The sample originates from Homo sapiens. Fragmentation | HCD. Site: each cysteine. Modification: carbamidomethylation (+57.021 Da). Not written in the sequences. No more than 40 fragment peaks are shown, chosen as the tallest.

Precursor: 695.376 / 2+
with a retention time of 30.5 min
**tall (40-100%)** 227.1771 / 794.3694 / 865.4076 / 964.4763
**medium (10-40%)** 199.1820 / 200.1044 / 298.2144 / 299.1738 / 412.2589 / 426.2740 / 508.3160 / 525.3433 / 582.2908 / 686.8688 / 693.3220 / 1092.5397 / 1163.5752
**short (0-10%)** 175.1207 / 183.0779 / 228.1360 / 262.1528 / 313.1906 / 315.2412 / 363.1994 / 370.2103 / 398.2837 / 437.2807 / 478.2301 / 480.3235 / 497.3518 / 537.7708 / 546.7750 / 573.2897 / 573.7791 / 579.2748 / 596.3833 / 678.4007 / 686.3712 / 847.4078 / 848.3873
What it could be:
* LLAQVATNTDTSR (99%)
Mods: none | Molecular formula: C57H100N18O22 | Monoisotopic mass: 1388.7260 Da | Intensity explained: 94% | Backbone bonds with an ion: 11 of 12 | Protein match: AP-1 complex subunit gamma-like 2 (AP1G2, O75843) | Protein positions: 271-283 | Protein's organism: Homo sapiens | Precursor neutral mass: 1388.737 Da | Order taken from the database: none
Assignments: 175.1207 y1 +R, 262.1528 y2 +S, 363.1994 y3 +T, 478.2301 y4 +D, 579.2748 y5 +T, 693.3220 y6 +N, 794.3694 y7 +T, 865.4076 y8 +A, 964.4763 y9 +V, 1092.5397 y10 +Q, 546.7750 y10 2+, 1163.5752 y11 +A, 582.2908 y11 2+, 227.1771 b2 +LL, 298.2144 b3 +A, 426.2740 b4 +Q, 525.3433 b5 +V, 596.3833 b6 +A, 848.3873 y8-NH3, 537.7708 y10-H2O 2+, 573.2897 y11-H2O 2+, 573.7791 y11-NH3 2+, 508.3160 b5-NH3, 199.1820 a2, 497.3518 a5, 686.3712 precursor-H2O 2+, 686.8688 precursor-NH3 2+, 200.1044 int(AQ), 228.1360 int(QV), 299.1738 int(AQV), 313.1906 int(LAQ), 370.2103 int(AQVA), 412.2589 int(LAQV)